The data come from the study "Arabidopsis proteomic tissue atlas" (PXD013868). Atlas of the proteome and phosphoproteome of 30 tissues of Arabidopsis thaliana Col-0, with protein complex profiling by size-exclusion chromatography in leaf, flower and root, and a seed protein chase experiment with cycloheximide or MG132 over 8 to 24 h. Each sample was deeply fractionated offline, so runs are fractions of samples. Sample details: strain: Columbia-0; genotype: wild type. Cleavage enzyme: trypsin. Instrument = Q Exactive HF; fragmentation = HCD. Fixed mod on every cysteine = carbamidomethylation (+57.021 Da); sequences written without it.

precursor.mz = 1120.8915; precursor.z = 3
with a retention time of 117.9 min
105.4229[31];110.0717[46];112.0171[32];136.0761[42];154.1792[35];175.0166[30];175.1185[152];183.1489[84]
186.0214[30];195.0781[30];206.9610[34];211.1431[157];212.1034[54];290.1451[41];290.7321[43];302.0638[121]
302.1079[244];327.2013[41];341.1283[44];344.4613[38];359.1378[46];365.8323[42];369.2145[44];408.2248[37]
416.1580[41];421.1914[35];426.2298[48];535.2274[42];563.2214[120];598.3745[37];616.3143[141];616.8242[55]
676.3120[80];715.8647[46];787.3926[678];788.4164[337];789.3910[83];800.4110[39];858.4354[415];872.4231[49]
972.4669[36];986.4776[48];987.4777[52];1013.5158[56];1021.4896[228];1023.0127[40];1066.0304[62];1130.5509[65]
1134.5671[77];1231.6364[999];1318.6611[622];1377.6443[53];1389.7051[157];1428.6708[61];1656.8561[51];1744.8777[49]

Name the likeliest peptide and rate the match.
1. NPM[+15.9949]GFLLEAIHSAGYSGPLASPLYAPESALDR (prob. 99%)

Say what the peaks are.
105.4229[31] ?;110.0717[46] imm. H;112.0171[32] ?;136.0761[42] imm. Y;154.1792[35] ?;175.0166[30] ?;175.1185[152] y1;183.1489[84] internal PL-CO
186.0214[30] ?;195.0781[30] b2-NH3;206.9610[34] ?;211.1431[157] internal PL;212.1034[54] b2;290.1451[41] y2;290.7321[43] ?;302.0638[121] ?
302.1079[244] ?;327.2013[41] ?;341.1283[44] b3-H2O;344.4613[38] ?;359.1378[46] b3;365.8323[42] ?;369.2145[44] internal PLAS;408.2248[37] ?
416.1580[41] b4;421.1914[35] ?;426.2298[48] ?;535.2274[42] ?;563.2214[120] b5;598.3745[37] ?;616.3143[141] y11++;616.8242[55] ?
676.3120[80] b6;715.8647[46] ?;787.3926[678] y7;788.4164[337] ?;789.3910[83] b7;800.4110[39] y15++;858.4354[415] y8;872.4231[49] b17-H2O++
972.4669[36] b9-NH3;986.4776[48] b19++;987.4777[52] ?;1013.5158[56] ?;1021.4896[228] y9;1023.0127[40] ?;1066.0304[62] ?;1130.5509[65] ?
1134.5671[77] y10;1231.6364[999] y11;1318.6611[622] y12;1377.6443[53] ?;1389.7051[157] y13;1428.6708[61] ?;1656.8561[51] y16;1744.8777[49] ?

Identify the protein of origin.
Probable mitochondrial-processing peptidase subunit alpha-1, mitochondrial (MPPalpha1, Q9ZU25), residues 208 to 239 (shared; other genes: 2).

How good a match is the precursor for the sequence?
m/z (calc) = 1120.8905; error = +0.9 ppm.

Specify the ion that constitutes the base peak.
m/z 1231.6364 is identified as y11, representing the last 11 residues (PLYAPESALDR), charge 1+.

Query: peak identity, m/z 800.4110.
Identity of m/z 800.4110: y15++ - the last 15 residues (PLASPLYAPESALDR), charge 2+.